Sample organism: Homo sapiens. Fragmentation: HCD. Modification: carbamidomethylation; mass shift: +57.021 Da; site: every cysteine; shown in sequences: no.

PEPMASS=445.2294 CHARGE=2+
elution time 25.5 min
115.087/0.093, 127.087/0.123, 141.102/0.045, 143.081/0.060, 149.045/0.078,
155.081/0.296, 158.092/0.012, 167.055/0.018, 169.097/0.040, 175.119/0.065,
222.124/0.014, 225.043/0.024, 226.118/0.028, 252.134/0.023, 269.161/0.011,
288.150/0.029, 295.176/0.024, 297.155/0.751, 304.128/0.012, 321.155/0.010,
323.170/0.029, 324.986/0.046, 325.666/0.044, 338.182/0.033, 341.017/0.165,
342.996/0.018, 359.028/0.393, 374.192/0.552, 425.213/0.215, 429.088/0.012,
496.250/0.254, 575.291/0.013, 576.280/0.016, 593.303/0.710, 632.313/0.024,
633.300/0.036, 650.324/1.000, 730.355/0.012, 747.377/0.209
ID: AAPGPASYR - confident
Mods: none
Chemical formula: C39H60N12O12
Theoretical neutral mass: 888.4454 Da
Explained intensity: 86%
Cleavages seen: 7 of 8
From protein: Transcription cofactor vestigial-like protein 4 (VGLL4, Q14135)
Location: 188-196
Neutral mass: 888.444 Da
Residues whose order the peaks leave open: none
Fragment annotation: [(175.119, "y1"), (338.182, "y2"), (425.213, "y3"), (496.250, "y4"), (593.303, "y5"), (650.324, "y6"), (325.666, "y6++"), (747.377, "y7"), (374.192, "y7++"), (143.081, "b2"), (297.155, "b4"), (158.092, "y1-NH3"), (321.155, "y2-NH3"), (575.291, "y5-H2O"), (576.280, "y5-NH3"), (288.150, "y5-H2O++"), (632.313, "y6-H2O"), (633.300, "y6-NH3"), (730.355, "y7-NH3"), (222.124, "b3-H2O"), (115.087, "a2"), (269.161, "a4"), (127.087, "internal-PG-CO"), (141.102, "internal-AP-CO"), (155.081, "internal-PG"), (169.097, "internal-AP"), (226.118, "internal-APG"), (252.134, "internal-PGP"), (323.170, "internal-APGP")]